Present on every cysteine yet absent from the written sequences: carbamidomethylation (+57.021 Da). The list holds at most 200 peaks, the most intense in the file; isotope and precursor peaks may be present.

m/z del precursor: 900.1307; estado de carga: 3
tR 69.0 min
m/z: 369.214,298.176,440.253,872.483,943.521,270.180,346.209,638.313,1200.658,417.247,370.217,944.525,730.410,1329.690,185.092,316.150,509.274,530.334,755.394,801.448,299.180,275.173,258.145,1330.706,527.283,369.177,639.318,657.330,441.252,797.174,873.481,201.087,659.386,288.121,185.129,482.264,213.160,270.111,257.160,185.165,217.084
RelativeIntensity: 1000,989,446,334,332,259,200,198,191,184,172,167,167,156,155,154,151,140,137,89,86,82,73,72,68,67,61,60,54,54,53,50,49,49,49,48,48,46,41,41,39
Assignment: [+42.0106]-AAIAASEVLVDSAEEGSLAAAAELAAQK 0.99
Elemental formula: C115H192N30O44 | Share of listed intensity explained: 92% | Bond coverage: 15 of 27 | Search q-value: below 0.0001 | Protein's organism: Homo sapiens | Observed mass: 2697.370 Da | Residues whose order the peaks leave open: A1-A2, E7-V8, L9-E15, G16-L18, A22-E23, Q27-K28
Peak annotations: 185.09 (b2), 185.13 (int AI), 185.17 (int VL-CO), 201.09 (int AE), 213.16 (int VL), 217.08 (int SE), 257.16 (y2-H2O), 258.15 (y2-NH3), 270.11 (int ASE-H2O), 270.18 (a3), 275.17 (y2), 288.12 (int ASE), 298.18 (b3), 299.18 (b3 M+1), 316.15 (int SEV), 346.21 (y3), 369.21 (b4), 370.22 (b4 M+1), 417.25 (y4), 440.25 (b5), 509.27 (b6-H2O), 527.28 (b6), 530.33 (y5), 638.31 (b7-H2O), 639.32 (b7-H2O M+1), 730.41 (y7), 755.39 (b8), 801.45 (y8), 872.48 (y9), 873.48 (y9 M+1), 943.52 (y10), 944.53 (y10 M+1), 1200.66 (y13)

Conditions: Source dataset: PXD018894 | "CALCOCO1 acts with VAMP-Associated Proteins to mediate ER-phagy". The sample comes from Homo sapiens. Recorded for this sample: strain: Flp-In T-REx HEK293; material: cell lysate; genotype: stable expression of EGFP-CALCOCO1; treatment: bait: EGFP-CALCOCO1; extract: GFP immunoprecipitate. Proteins were proteolysed with trypsin. Instrument: Q Exactive, HCD.